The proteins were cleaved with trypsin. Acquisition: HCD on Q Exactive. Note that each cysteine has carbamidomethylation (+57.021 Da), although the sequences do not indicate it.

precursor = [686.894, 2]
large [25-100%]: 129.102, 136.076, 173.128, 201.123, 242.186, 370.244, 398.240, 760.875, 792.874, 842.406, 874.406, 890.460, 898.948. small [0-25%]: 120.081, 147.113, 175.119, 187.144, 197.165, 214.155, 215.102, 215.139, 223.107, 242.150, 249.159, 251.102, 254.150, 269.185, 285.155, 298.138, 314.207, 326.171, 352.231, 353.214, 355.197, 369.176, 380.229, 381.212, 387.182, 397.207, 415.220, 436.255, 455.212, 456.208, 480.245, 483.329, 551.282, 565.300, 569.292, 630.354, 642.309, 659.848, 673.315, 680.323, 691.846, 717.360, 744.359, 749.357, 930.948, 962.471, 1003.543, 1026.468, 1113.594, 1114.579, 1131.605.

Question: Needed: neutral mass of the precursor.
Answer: In daltons, 1371.773, from (m/z − 1.00728) × 2.

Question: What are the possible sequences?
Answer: IKQIPLDEFAAK (prob. 0.99)

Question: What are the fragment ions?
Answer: 129.102 y1-H2O; 890.460 y8; 201.123 y2-NH3; 370.244 b3; 242.186 b2; 1003.543 y9; 1131.605 y10; 483.329 b4; 1114.579 y10-NH3; 630.354 y11^2+; 565.300 y5; 147.113 y1; 436.255 y4; 397.207 y7^2+; 326.171 internal PLD; 353.214 b3-NH3; 120.081 imm F; 680.323 y6; 352.231 b3-H2O; 673.315 internal PLDEFA; 455.212 internal PLDE; 1113.594 y10-H2O